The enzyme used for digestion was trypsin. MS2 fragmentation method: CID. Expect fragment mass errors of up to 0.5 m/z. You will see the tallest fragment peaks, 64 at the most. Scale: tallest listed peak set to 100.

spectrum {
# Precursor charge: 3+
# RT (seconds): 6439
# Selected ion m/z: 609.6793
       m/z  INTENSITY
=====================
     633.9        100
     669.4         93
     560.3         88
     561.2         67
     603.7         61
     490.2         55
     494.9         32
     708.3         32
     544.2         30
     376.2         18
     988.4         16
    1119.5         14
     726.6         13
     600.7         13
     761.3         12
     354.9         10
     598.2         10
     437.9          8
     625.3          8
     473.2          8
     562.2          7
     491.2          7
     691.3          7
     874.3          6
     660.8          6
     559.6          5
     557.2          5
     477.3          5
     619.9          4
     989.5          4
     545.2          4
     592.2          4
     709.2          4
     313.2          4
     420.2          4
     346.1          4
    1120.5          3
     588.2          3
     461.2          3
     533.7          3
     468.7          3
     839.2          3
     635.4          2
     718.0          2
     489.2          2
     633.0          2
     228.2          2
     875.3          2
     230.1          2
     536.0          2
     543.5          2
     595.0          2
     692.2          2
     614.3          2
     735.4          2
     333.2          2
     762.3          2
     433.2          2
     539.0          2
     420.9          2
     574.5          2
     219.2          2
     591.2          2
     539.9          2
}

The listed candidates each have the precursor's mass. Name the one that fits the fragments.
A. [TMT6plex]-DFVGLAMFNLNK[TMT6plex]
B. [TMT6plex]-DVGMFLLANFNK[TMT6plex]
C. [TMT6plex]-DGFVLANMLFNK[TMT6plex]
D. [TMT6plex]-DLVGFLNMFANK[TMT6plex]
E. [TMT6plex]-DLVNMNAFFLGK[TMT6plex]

[TMT6plex]-DLVGFLNMFANK[TMT6plex], option D. Matching the b and y ions to the spectrum gives 7 for A, 5 for B, 4 for C, 16 for D and 5 for E.

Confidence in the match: near certain
Identified fragments: 376.2 [y1], 490.2 [y2], 561.2 [y3], 708.3 [y4], 354.9 [y4++], 420.2 [y5++], 477.3 [y6++], 533.7 [y7++], 557.2 [b3], 614.3 [b4], 761.3 [b5], 874.3 [b6], 437.9 [b6++], 988.4 [b7], 494.9 [b7++], 1119.5 [b8], 560.3 [b8++], 633.9 [b9++], 669.4 [b10++], 726.6 [b11++], 473.2 [y2-NH3], 544.2 [y3-NH3], 691.3 [y4-NH3], 598.2 [y8-H2O++], 603.7 [p-H2O+++], 491.2 [y2 isotope], 545.2 [y3-NH3 isotope], 562.2 [y3 isotope], 692.2 [y4-NH3 isotope], 709.2 [y4 isotope], 762.3 [b5 isotope], 875.3 [b6 isotope], 989.5 [b7 isotope], 1120.5 [b8 isotope]